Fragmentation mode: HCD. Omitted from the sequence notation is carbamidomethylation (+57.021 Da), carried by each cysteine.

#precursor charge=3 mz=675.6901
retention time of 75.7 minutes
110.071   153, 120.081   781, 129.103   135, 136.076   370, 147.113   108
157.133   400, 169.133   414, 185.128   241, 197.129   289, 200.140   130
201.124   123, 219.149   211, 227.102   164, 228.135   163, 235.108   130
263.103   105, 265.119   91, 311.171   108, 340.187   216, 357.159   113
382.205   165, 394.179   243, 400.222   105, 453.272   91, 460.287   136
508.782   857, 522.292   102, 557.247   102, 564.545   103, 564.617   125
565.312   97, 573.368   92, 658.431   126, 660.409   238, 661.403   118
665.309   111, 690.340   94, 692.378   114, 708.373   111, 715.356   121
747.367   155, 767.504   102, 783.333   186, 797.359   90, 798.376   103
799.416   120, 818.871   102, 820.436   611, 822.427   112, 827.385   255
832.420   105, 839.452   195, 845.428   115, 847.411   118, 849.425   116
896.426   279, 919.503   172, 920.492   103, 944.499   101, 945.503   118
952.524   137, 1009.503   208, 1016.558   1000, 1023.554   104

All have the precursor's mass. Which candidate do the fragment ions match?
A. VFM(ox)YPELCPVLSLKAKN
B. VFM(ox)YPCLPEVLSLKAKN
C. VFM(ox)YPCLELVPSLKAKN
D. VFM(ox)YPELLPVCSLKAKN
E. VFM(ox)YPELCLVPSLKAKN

It's D: VFM(ox)YPELLPVCSLKAKN.

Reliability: 99%
Ion assignments:
y4: 460.287
y5: 573.368
y6: 660.409
y7: 820.436
y8: 919.503
y9: 1016.558
y9++: 508.782
y10++: 565.312
b3: 394.179
b4: 557.247
b6: 783.333
b7: 896.426
b8: 1009.503
b7-CH4SO: 832.420
b8-CH4SO: 945.503
a2: 219.149
int. PV-CO: 169.133
int. PV: 197.129
int. KA: 200.140
int. SL: 201.124
int. PE: 227.102
int. PEL: 340.187
int. PVC: 357.159
int. PELL: 453.272
imm. F: 120.081
imm. Y: 136.076